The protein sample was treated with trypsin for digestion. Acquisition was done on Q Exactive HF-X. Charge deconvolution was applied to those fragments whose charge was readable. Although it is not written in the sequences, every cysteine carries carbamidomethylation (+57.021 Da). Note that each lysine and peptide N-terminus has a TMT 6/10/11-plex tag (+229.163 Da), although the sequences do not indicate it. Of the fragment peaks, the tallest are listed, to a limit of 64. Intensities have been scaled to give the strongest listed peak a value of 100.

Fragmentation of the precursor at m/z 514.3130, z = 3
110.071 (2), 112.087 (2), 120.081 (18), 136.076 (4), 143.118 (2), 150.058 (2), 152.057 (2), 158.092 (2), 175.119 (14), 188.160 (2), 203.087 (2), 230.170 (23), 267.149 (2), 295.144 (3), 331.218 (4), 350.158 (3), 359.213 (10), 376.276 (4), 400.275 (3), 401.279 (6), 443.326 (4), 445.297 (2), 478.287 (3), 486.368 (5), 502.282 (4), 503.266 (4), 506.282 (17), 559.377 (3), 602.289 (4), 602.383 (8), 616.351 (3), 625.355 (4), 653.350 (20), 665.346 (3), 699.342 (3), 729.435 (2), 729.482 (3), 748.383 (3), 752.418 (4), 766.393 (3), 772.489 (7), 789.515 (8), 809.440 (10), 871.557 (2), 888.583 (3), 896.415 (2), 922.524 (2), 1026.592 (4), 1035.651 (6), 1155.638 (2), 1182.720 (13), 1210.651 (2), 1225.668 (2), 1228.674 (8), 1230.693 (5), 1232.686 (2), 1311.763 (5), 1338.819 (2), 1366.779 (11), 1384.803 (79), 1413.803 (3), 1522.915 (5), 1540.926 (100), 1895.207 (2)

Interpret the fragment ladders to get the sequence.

Precursor m/z 514.3130, charge 3+, neutral mass 1539.917 Da.

y-ion ladder, read starting at the C-terminus, from H2O plus a proton (19.018):
y1 175.119: +156.101 = R
y 789.515: +614.396 = an unread stretch
y 888.583: +99.068 = V
y 1035.651: +147.068 = F
y 1182.720: +147.069 = F
Step from the final y ion to the whole peptide (MH+): 358.20 = E with the terminal +229.16

b series, N-terminal residue first, counted from a proton (1.007):
b1 359.213: +358.206 = E with the terminal +229.16
b2 506.282: +147.069 = F
b3 653.350: +147.068 = F
b4 752.418: +99.068 = V
b5 809.440: +57.022 = G
b6 922.524: +113.084 = L/I
What remains between the final b ion and the whole peptide (MH+, less water)? 600.39 = an unread stretch

From b 922.524, y 175.119 and the neutral mass: 444.29 = a gap consistent with K(+229.16) + S

From these steps alone: EFFVGL[gap 444.29]R. I and L are not distinguished.

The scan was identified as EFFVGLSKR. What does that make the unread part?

444.29: SK(tmt), 444.290 by calculation
The whole peptide comes to 1539.918 Da, against 1539.917 measured.

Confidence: 99%
Peak labels: 175.119 y1 | 789.515 y5 | 888.583 y6 | 1035.651 y7 | 1182.720 y8 | 359.213 b1 | 506.282 b2 | 653.350 b3 | 752.418 b4 | 809.440 b5 | 922.524 b6 | 158.092 y1-NH3 | 602.383 y3-NH3 | 772.489 y5-NH3 | 871.557 y6-NH3 | 331.218 a1 | 478.287 a2 | 625.355 a3 | 1540.926 parent | 112.087 Imm-R-NH3 | 120.081 Imm-F | 230.170 cleaved tag